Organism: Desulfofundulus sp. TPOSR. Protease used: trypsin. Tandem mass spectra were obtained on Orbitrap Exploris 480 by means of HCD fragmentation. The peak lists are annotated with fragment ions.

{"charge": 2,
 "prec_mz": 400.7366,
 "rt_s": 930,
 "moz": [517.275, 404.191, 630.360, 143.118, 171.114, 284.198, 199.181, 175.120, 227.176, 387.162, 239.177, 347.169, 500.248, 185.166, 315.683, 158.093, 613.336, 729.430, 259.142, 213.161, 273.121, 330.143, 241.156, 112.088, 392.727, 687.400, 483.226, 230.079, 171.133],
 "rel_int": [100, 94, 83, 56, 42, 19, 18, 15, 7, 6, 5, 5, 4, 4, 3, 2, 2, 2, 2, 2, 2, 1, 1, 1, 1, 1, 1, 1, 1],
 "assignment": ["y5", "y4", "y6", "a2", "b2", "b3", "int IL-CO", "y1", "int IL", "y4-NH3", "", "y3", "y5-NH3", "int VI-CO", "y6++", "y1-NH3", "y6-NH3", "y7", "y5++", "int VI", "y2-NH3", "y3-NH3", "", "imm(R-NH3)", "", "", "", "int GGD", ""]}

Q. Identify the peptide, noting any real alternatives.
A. AVILGGDR (0.99)

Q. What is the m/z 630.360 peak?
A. m/z 630.360 is identified as y6, representing the last 6 residues (ILGGDR), charge 1+.

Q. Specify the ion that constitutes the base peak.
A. m/z 517.275, ion y5, the last 5 residues (LGGDR), charge 1+.

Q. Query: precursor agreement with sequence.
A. The calculated m/z is 400.7349, so the error is +4.3 ppm.

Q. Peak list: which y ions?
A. y1, y3, y4, y5, y6 and y7.